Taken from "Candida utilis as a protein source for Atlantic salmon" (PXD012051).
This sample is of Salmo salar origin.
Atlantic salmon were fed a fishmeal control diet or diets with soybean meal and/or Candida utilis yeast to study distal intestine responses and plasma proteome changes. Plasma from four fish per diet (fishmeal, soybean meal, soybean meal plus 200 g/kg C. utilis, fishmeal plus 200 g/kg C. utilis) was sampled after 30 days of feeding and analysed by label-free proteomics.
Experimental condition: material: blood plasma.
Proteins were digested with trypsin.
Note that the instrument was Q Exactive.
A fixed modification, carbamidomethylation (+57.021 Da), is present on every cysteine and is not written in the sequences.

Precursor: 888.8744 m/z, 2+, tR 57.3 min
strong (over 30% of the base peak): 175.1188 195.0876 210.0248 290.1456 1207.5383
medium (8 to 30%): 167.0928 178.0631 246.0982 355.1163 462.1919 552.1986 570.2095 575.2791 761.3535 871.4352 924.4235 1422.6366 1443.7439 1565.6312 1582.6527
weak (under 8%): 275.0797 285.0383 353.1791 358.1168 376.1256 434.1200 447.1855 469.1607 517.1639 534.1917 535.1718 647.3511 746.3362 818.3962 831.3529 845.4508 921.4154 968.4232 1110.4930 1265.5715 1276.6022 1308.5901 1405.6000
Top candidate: GHCNTPGEYWLGN[+0.9840]DR, very high
PTMs: deamidation on N13; Formula: C75H105N23O26S; Calculated monoisotopic mass: 1775.7322 Da; Explained intensity: 75%; Cleavages seen: 11 of 14; From protein: Fibrinogen beta chain (LOC106578170, A0A1S3NAJ7); Residues: 309-323; Precursor neutral mass: 1775.734 Da; Residues the ladder does not order: G1-H2, G7-E8, G12-N13
Marked peaks:
y1 +R 175.12
y2 +D 290.15
y4 +GN[+0.9840] 462.19
y5 +L 575.28
y6 +W 761.35
y7 +Y 924.42
y9 +GE 1110.49
y10 +P 1207.54
y11 +T 1308.59
y12 +N 1422.64
y13 +C 1582.65
b2 +GH 195.09
b3 +C 355.12
b4 +N 469.16
b5 +T 570.21
y12-NH3 1405.60
y13-NH3 1565.63
b5-H2O 552.20
a2 167.09
internal-CN 275.08
internal-CNT-H2O 358.12
internal-CNT 376.13
internal-PGEY 447.19